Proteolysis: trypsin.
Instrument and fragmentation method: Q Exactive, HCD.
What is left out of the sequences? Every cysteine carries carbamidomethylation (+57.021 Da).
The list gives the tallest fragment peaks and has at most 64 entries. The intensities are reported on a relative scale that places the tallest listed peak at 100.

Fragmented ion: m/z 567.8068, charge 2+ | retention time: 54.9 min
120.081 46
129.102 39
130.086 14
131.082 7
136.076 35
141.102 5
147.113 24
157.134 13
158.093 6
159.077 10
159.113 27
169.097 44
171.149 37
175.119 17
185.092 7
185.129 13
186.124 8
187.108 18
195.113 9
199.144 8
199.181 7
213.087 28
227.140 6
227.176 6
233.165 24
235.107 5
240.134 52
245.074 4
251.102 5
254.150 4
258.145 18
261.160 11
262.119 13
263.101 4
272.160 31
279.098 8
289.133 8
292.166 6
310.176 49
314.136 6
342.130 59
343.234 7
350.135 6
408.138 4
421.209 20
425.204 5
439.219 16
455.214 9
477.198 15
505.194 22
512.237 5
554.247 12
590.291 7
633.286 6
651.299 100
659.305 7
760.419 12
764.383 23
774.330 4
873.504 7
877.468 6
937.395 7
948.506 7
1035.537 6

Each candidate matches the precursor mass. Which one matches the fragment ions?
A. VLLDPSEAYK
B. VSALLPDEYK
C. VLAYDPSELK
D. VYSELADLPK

VSALLPDEYK, option B.

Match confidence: very high
Fragment matches: 147.113 is y1+ | 310.176 is y2+ | 439.219 is y3+ | 554.247 is y4+ | 651.299 is y5+ | 764.383 is y6+ | 877.468 is y7+ | 948.506 is y8+ | 1035.537 is y9+ | 187.108 is b2+ | 258.145 is b3+ | 129.102 is y1-H2O+ | 130.086 is y1-NH3+ | 292.166 is y2-H2O+ | 421.209 is y3-H2O+ | 633.286 is y5-H2O+ | 169.097 is b2-H2O+ | 240.134 is b3-H2O+ | 159.113 is a2+ | 131.082 is int(SA-CO) | 157.134 is int(AL-CO) | 159.077 is int(SA) | 185.092 is int(PD-CO) | 185.129 is int(AL) | 199.181 is int(LL-CO) | 213.087 is int(PD) | 227.176 is int(LL) | 254.150 is int(SAL-H2O) | 272.160 is int(SAL) | 342.130 is int(PDE) | 408.138 is int(DEY) | 455.214 is int(LPDE) | 505.194 is int(PDEY) | 136.076 is Y immonium